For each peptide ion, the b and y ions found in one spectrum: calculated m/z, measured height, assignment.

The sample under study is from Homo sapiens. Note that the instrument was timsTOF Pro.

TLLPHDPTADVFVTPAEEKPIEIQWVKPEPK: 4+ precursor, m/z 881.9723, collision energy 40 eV
	mass:215.139 i:19 assignment:b2
	mass:244.166 i:18 assignment:y2
	mass:328.223 i:28 assignment:b3
	mass:442.255 i:19 assignment:y7²⁺
	mass:470.261 i:32 assignment:y4
	mass:473.753 i:19 assignment:b9²⁺
	mass:506.285 i:33 assignment:y8²⁺
	mass:531.267 i:36 assignment:b10²⁺
	mass:562.335 i:15 assignment:b5
	mass:562.827 i:17 assignment:y9²⁺
	mass:580.801 i:40 assignment:b11²⁺
	mass:598.356 i:28 assignment:y5
	mass:654.335 i:18 assignment:b12²⁺
	mass:677.362 i:23 assignment:b6
	mass:697.424 i:48 assignment:y6
	mass:703.869 i:10 assignment:b13²⁺
	mass:732.417 i:13 assignment:y12²⁺
	mass:754.393 i:8 assignment:b14²⁺
	mass:774.414 i:27 assignment:b7
	mass:860.985 i:33 assignment:y14²⁺
	mass:875.462 i:10 assignment:b8
	mass:883.504 i:12 assignment:y7
	mass:925.507 i:23 assignment:y15²⁺
	mass:946.499 i:5 assignment:b9
	mass:961.025 i:27 assignment:y16²⁺
	mass:1009.552 i:100 assignment:y17²⁺
	mass:1011.562 i:30 assignment:y8
	mass:1031.528 i:17 assignment:b19²⁺
	mass:1060.075 i:30 assignment:y18²⁺
	mass:1061.526 i:9 assignment:b10
	mass:1109.609 i:51 assignment:y19²⁺
	mass:1124.646 i:10 assignment:y9
	mass:1136.597 i:4 assignment:b21²⁺
	mass:1160.595 i:25 assignment:b11
	mass:1183.144 i:29 assignment:y20²⁺
	mass:1253.689 i:4 assignment:y10
	mass:1290.191 i:12 assignment:y22²⁺
	mass:1307.663 i:10 assignment:b12
	mass:1406.731 i:10 assignment:b13
	mass:1463.826 i:20 assignment:y12
	mass:1689.885 i:19 assignment:b30²⁺

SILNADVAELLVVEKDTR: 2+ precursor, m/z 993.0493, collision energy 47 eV
	mass:276.167 i:74 assignment:y2
	mass:314.207 i:26 assignment:b3
	mass:391.194 i:62 assignment:y3
	mass:428.250 i:80 assignment:b4
	mass:499.287 i:35 assignment:b5
	mass:519.289 i:66 assignment:y4
	mass:614.314 i:56 assignment:b6
	mass:648.331 i:91 assignment:y5
	mass:713.383 i:77 assignment:b7
	mass:747.400 i:68 assignment:y6
	mass:784.420 i:13 assignment:b8
	mass:846.468 i:100 assignment:y7
	mass:959.552 i:43 assignment:y8
	mass:1026.547 i:61 assignment:b10
	mass:1072.636 i:73 assignment:y9
	mass:1201.679 i:12 assignment:y10
	mass:1238.699 i:24 assignment:b12
	mass:1272.716 i:61 assignment:y11
	mass:1371.784 i:13 assignment:y12

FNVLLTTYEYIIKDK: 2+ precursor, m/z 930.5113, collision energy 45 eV
	mass:262.119 i:65 assignment:b2
	mass:262.140 i:48 assignment:y2
	mass:361.187 i:100 assignment:b3
	mass:390.235 i:24 assignment:y3
	mass:474.271 i:50 assignment:b4
	mass:503.319 i:48 assignment:y4
	mass:587.355 i:45 assignment:b5
	mass:616.403 i:25 assignment:y5
	mass:688.403 i:33 assignment:b6
	mass:779.466 i:12 assignment:y6
	mass:908.509 i:27 assignment:y7
	mass:1071.572 i:19 assignment:y8
	mass:1081.556 i:53 assignment:b9
	mass:1172.620 i:12 assignment:y9
	mass:1244.620 i:31 assignment:b10
	mass:1273.667 i:39 assignment:y10
	mass:1386.751 i:10 assignment:y11
	mass:1499.836 i:26 assignment:y12

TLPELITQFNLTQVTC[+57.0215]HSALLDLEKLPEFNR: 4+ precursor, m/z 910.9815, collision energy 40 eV
	mass:554.318 i:91 assignment:b5
	mass:573.319 i:91 assignment:y9²⁺
	mass:662.326 i:100 assignment:y5
	mass:667.403 i:82 assignment:b6
	mass:775.410 i:49 assignment:y6
	mass:971.496 i:51 assignment:y16²⁺
	mass:1186.107 i:18 assignment:y20²⁺

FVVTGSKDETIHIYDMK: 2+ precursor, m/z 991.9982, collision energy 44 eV
	mass:278.153 i:61 assignment:y2
	mass:393.180 i:69 assignment:y3
	mass:447.260 i:77 assignment:b4
	mass:556.244 i:100 assignment:y4
	mass:591.314 i:14 assignment:b6
	mass:669.328 i:72 assignment:y5
	mass:719.409 i:15 assignment:b7
	mass:806.387 i:15 assignment:y6
	mass:919.471 i:61 assignment:y7
	mass:963.478 i:14 assignment:b9
	mass:1149.561 i:14 assignment:y9
	mass:1264.588 i:51 assignment:y10
	mass:1479.715 i:56 assignment:y12
	mass:1637.784 i:14 assignment:y14

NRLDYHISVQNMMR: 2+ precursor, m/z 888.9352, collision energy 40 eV
	mass:271.151 i:100 assignment:b2
	mass:499.262 i:96 assignment:b4
	mass:551.243 i:20 assignment:y4
	mass:865.402 i:67 assignment:y7
	mass:978.486 i:18 assignment:y8
	mass:1115.545 i:76 assignment:y9
	mass:1278.608 i:20 assignment:y10
	mass:1506.719 i:20 assignment:y12